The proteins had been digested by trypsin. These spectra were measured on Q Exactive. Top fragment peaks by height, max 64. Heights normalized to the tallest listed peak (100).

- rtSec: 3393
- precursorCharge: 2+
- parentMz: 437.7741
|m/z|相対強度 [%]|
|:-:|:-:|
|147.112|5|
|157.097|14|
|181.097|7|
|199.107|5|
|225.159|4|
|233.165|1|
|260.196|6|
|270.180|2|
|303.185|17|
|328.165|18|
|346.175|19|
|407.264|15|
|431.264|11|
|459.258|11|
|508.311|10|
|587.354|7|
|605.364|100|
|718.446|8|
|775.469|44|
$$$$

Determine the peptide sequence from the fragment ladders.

The precursor sits at m/z 437.7741 with charge 2+, so the neutral mass is 873.534 Da.

y series (read from the C-terminus; start 19.018, water plus a proton):
y1 147.112: +128.094 = K
y2 260.196: +113.084 = L/I
y3 407.264: +147.068 = F
y4 508.311: +101.047 = T
y5 605.364: +97.053 = P
y6 718.446: +113.082 = L/I
y7 775.469: +57.023 = G
Remaining mass between the last y ion and MH+: 99.07 = V

b ladder, starting at 1.007 for a proton, read from the N-terminus:
b 157.097: +156.090 = a gap that could be R, or G + V
b 270.180: +113.083 = L/I

With a calculated mass of 873.532 Da, VGLPTFLK is the matched peptide. The mass differences alone cannot distinguish L from I.

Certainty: secure, 98%
Fragment matches:
m/z 147.112: y1
m/z 260.196: y2
m/z 407.264: y3
m/z 508.311: y4
m/z 605.364: y5
m/z 303.185: y5^2
m/z 718.446: y6
m/z 775.469: y7
m/z 157.097: b2
m/z 270.180: b3
m/z 587.354: y5-H2O
m/z 181.097: int. PT-H2O
m/z 199.107: int. PT
m/z 328.165: int. PTF-H2O
m/z 346.175: int. PTF
m/z 459.258: int. LPTF